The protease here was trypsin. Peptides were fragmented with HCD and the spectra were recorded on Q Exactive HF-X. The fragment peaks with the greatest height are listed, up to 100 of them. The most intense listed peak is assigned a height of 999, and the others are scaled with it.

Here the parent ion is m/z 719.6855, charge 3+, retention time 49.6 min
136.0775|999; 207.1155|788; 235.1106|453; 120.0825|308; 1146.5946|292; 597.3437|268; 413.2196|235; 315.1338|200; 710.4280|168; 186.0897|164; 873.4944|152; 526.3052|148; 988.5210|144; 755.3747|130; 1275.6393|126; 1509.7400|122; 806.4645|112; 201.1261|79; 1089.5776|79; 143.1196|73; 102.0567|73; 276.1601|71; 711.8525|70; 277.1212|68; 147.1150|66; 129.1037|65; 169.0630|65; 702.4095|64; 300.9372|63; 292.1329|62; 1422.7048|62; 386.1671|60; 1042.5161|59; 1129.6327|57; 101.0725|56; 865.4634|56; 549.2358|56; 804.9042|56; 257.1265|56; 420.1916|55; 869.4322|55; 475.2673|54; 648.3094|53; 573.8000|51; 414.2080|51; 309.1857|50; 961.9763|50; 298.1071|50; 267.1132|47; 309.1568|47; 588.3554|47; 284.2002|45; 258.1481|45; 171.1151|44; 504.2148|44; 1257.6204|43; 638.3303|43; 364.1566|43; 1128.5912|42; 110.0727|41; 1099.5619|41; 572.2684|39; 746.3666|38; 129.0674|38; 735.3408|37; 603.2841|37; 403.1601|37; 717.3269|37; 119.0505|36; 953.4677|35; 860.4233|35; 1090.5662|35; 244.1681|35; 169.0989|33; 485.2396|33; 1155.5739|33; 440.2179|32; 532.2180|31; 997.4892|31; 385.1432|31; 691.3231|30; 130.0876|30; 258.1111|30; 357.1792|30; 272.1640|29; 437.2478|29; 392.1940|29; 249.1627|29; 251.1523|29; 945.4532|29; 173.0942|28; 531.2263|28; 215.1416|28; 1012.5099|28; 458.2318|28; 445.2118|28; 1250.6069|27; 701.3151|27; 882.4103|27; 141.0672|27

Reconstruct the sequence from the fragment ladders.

Precursor m/z 719.6855 at 3+ works out to 2156.035 Da neutral mass.

The y-ion series, read from the C-terminus, with a start of 19.018 (water plus a proton):
y1 147.1150: +128.0972 = K
y2 276.1601: +129.0451 = E
y3 413.2196: +137.0595 = H
y4 526.3052: +113.0856 = L/I
y5 597.3437: +71.0385 = A
y6 710.4280: +113.0843 = L/I
y7 873.4944: +163.0664 = Y
y8 988.5210: +115.0266 = D
y9 1089.5776: +101.0566 = T
y10 1146.5946: +57.0170 = G
y11 1275.6393: +129.0447 = E
y12 1422.7048: +147.0655 = F
y13 1509.7400: +87.0352 = S
Difference between MH+ and the last y ion: 647.30 = an unread stretch

In the b series, reading runs from the N-terminus and begins at a proton (1.007):
b2 235.1106: +234.1033 = a gap consistent with A + Y, or F + S, or H + P
b3 292.1329: +57.0223 = G
b4 420.1916: +128.0587 = Q
b5 549.2358: +129.0442 = E
b6 648.3094: +99.0736 = V
b7 735.3408: +87.0314 = S
b8 882.4103: +147.0695 = F

Together the steps give <gap 234.1033>GQEVSFEGTDYLALHEK, with each open stretch written as its mass. L is written for L/I.

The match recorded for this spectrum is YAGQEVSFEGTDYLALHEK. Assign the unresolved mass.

234.1033: YA, 234.100 by calculation
The whole peptide comes to 2156.006 Da, against 2156.035 measured.

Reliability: 99%
Peak assignments: 101.0725 -> imm(Q), 102.0567 -> imm(E), 110.0727 -> imm(H), 120.0825 -> imm(F), 129.0674 -> internal AG, 129.1037 -> y1-H2O, 130.0876 -> y1-NH3, 136.0775 -> imm(Y), 147.1150 -> y1, 186.0897 -> internal GQ, 207.1155 -> a2, 235.1106 -> b2, 251.1523 -> internal LH, 257.1265 -> internal AGQ, 258.1111 -> internal QE, 258.1481 -> y2-H2O, 267.1132 -> internal HE, 276.1601 -> y2, 277.1212 -> internal FE, 292.1329 -> b3, 315.1338 -> internal GQE, 357.1792 -> internal QEV, 364.1566 -> internal SFE, 413.2196 -> y3, 420.1916 -> b4, 437.2478 -> y7++, 526.3052 -> y4, 531.2263 -> b5-H2O, 549.2358 -> b5, 573.8000 -> y10++, 597.3437 -> y5, 648.3094 -> b6, 710.4280 -> y6, 711.8525 -> y12++, 717.3269 -> b7-H2O, 735.3408 -> b7, 746.3666 -> y13-H2O++, 755.3747 -> y13++, 804.9042 -> y14++, 860.4233 -> y15-H2O++, 869.4322 -> y15++, 873.4944 -> y7, 882.4103 -> b8, 953.4677 -> y17-NH3++, 961.9763 -> y17++, 988.5210 -> y8, 997.4892 -> y18++, 1089.5776 -> y9, 1128.5912 -> y10-H2O, 1146.5946 -> y10, 1257.6204 -> y11-H2O, 1275.6393 -> y11, 1422.7048 -> y12, 1509.7400 -> y13